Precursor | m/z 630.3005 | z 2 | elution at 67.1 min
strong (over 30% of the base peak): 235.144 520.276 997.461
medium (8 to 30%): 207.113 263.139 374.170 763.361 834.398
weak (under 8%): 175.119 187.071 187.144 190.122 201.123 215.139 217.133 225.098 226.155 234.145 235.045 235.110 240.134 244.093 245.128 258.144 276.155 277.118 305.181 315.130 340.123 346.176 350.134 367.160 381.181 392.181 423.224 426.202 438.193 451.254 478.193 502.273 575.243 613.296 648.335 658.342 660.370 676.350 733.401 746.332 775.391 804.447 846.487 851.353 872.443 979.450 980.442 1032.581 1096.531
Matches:
1. YVYADQPFEK [99%]
Modifications: none; Elemental formula: C60H82N12O18; Explained intensity: 84%; Bonds covered: 8 of 9; Source protein: Sulfonate ABC transporter, periplasmic sulfonate-binding protein (SPO3620, Q5LME3); Residues: 275-284; Protein's organism: Ruegeria pomeroyi; Measured neutral mass: 1258.586 Da; Order not fixed by the main ion series: E9-K10
Peak labels:
- y2+, 276.155
- y3+, 423.224
- y4+, 520.276
- y5+, 648.335
- y6+, 763.361
- y7+, 834.398
- y8+, 997.461
- y9+, 1096.531
- b2+, 263.139
- b3+, 426.202
- y2-H2O+, 258.144
- y6-NH3+, 746.332
- y8-H2O+, 979.450
- y8-NH3+, 980.442
- b2-H2O+, 245.128
- a2+, 235.144
- AD internal, 187.071
- YA-CO internal, 207.113
- YA internal, 235.110
- DQ internal, 244.093
- FE internal, 277.118
- ADQ internal, 315.130
- YAD internal, 350.134
- PFE internal, 374.170
- YADQ internal, 478.193
Probable co-eluting peptide: HSDIAELRDTTEEDPKELEASK, 4+, precursor 629.06. Ions: b2+ 225.098, y2+ 234.145, y3+ 305.181, b3+ 340.123, y6+ 676.350, y7+ 804.447

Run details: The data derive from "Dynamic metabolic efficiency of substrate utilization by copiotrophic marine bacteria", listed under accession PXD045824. The study covers Alteromonas macleodii and Ruegeria pomeroyi DSS-3. Sample details: strain: DSS-3; material: cells; medium: glucose + acetate. Proteins were digested with trypsin. Mass spectrometer used: Orbitrap Fusion.